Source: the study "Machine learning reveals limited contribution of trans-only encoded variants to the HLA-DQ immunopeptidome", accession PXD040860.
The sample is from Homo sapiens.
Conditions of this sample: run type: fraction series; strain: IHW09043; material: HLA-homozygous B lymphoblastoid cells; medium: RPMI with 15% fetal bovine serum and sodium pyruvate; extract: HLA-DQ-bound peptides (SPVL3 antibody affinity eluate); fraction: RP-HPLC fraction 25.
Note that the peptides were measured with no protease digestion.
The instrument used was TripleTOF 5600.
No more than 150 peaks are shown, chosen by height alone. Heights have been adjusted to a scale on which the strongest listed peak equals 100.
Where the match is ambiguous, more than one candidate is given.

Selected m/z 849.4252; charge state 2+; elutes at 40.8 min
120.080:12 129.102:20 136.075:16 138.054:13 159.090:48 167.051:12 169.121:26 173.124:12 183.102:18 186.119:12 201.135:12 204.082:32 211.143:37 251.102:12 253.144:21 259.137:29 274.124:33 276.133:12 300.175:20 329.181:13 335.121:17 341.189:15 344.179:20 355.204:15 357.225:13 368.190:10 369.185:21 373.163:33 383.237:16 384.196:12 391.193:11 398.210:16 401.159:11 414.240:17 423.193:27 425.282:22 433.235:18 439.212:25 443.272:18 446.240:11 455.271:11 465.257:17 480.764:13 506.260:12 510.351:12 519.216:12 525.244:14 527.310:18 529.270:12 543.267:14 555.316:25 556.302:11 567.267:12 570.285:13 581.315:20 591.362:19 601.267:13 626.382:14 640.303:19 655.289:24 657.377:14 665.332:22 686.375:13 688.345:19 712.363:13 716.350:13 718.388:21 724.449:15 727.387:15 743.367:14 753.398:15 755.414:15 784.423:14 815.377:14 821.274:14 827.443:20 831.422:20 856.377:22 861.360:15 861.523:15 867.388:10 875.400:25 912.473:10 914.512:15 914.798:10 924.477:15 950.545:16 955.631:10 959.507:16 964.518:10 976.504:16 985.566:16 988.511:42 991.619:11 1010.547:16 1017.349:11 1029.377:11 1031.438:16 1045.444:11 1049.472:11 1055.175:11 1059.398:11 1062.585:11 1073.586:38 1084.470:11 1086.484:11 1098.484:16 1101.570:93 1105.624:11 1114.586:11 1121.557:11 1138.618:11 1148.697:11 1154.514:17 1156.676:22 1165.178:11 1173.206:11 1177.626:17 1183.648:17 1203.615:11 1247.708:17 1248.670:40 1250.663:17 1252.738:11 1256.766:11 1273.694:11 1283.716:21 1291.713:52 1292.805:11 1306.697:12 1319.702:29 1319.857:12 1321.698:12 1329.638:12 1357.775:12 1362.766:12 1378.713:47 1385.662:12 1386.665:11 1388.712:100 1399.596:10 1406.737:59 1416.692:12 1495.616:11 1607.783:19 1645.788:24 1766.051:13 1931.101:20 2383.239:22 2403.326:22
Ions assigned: 1388.71: b13-H2O, 1101.57: b10, 1406.74: b13, 1291.71: a12, 159.09: imm. W, 1378.71: y12, 988.51: b9, 1248.67: b11, 1073.59: a10, 274.12: y2-H2O, 1319.70: b12, 875.40: b8, 1250.66: y11, 357.23: internal-RSI, 120.08: imm. F
Putative peptide: DGFQPSRSIIFASWS - firm, 99%
Theoretical neutral mass: 1696.8209 Da; Precursor mass error: +8.8 ppm; Backbone bonds with an ion: 8 of 14; Order taken from the database: D1-F3, P5-S8, W14-S15